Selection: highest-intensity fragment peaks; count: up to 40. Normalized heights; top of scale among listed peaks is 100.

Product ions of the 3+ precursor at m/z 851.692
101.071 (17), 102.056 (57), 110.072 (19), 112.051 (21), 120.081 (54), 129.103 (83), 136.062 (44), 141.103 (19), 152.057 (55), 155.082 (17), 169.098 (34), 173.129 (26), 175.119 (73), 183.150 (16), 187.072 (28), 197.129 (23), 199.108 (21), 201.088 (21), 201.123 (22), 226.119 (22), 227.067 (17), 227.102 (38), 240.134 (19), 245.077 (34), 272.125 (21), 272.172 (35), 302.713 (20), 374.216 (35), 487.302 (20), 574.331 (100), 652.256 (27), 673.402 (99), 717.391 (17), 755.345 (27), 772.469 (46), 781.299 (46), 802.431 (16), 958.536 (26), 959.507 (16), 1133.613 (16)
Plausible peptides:
1. [Gln->pyro-Glu]-QIES[Phospho]DNELEDDDEGEVVSLAQR (90%)
PTMs: cyclisation to pyroglutamate on the N-terminus and phosphorylation on S4
Share of listed intensity explained: 42%
Cleavages seen: 7 of 21
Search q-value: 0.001
Protein match: Vacuolar protein 8 (vac8, Q7RXW1)
Residues: 522-543
Taxon: Neurospora crassa
Observed mass: 2552.054 Da
Annotation:
101.071 → immonium Q
102.056 → immonium E
175.119 → y1
197.129 → a2
374.216 → y3
487.302 → y4
574.331 → y5
652.256 → b6-98
673.402 → y6
772.469 → y7
781.299 → b7-98
958.536 → y9

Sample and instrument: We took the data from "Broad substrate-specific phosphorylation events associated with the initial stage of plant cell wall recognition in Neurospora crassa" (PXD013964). The sample analysed here came from Neurospora crassa. Sample conditions: strain: FGSC 2489; genotype: wild type; medium: Vogel's salts, pre-grown on 2% sucrose; treatment: D-galacturonic acid + L-rhamnose; dose: 1 mM each; time: 2 minute; extract: IMAC phosphopeptide enrichment. The protein sample was treated with trypsin for digestion. Spectra from Q Exactive.